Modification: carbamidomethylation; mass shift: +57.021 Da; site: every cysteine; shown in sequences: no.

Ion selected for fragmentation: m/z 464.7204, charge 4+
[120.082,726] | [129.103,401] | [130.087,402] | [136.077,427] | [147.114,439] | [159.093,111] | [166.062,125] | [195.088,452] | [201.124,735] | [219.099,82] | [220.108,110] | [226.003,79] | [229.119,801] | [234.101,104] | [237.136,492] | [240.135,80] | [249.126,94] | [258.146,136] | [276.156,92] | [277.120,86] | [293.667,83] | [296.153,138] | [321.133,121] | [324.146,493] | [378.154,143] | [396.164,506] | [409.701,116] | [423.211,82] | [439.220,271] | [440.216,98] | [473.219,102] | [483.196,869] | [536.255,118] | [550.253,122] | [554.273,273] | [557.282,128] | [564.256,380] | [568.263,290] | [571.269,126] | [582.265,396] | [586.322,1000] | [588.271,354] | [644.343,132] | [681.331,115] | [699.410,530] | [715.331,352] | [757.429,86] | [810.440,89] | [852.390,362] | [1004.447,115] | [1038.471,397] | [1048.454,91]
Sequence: HGGSGSVVHWHFEYEK
Reliability: firm
Modified residues: none; Calculated monoisotopic mass: 1854.8438 Da; Precursor mass error: +4.7 ppm; Share of listed intensity explained: 68%; Bonds covered: 12 of 15; Observed mass: 1854.852 Da
Annotation: 483.196 b6, 120.082 imm(F), 396.164 b5, 324.146 int. HW, 237.136 int. VH, 195.088 b2, 147.114 y1, 136.077 imm(Y), 130.087 y1-NH3, 129.103 y1-H2O, 1038.471 y7, 582.265 b7, 564.256 b7-H2O, 852.390 y6, 588.271 y8^2+, 715.331 y5, 568.263 y4, 554.273 a7, 439.220 y3, 378.154 b5-H2O, 296.153 int. HW-CO, 258.146 y2-H2O, 571.269 b11^2+, 550.253 y4-H2O, 321.133 b4-H2O, 409.701 b9^2+, 681.331 b8, 159.093 imm(W), 234.101 b3-H2O, 473.219 b13^3+, 249.126 int. FE-CO, 276.156 y2, 277.120 int. FE

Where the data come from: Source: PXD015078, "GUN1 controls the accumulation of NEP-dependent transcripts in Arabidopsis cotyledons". Derived from Arabidopsis thaliana. Recorded for this sample: strain: Col-0; genotype: wild type; material: seedlings (cotyledons); treatment: none (no lincomycin); time: 6 days after sowing; extract: soluble protein fraction. The enzyme used for digestion was trypsin. Data were collected on Q Exactive.